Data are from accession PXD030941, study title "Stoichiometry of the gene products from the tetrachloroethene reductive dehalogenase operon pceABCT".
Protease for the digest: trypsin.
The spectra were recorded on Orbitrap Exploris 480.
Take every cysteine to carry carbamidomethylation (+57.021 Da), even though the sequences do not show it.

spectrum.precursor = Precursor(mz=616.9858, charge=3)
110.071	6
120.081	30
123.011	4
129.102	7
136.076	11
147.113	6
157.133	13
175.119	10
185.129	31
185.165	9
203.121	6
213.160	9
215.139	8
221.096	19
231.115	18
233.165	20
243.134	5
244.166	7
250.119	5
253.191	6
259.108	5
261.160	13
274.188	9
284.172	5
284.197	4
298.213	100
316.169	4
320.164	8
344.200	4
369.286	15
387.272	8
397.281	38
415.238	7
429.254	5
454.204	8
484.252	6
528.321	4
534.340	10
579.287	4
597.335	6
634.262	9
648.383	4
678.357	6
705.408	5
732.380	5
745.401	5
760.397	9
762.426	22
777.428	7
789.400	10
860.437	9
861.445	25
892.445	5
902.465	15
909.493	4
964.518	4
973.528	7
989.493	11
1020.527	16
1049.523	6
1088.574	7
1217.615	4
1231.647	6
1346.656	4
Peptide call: IFLEEENITYLAEHK (very strong)
Chemical formula: C85H129N19O27
Monoisotopic mass: 1847.9305 Da
Cleavages seen: 11 of 14
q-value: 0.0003
Order taken from the database: L3-E4, N7-I8, A12-E13
Fragment ions:
ion	m/z
y1	147.11
y2	284.17
y4	484.25
y5	597.34
y6	760.40
y7	861.45
y9	1088.57
y10	1217.62
y11	1346.66
y14+++	579.29
b2	261.16
y1-H2O	129.10
a2	233.17
immonium H	110.07
immonium F	120.08
immonium Y	136.08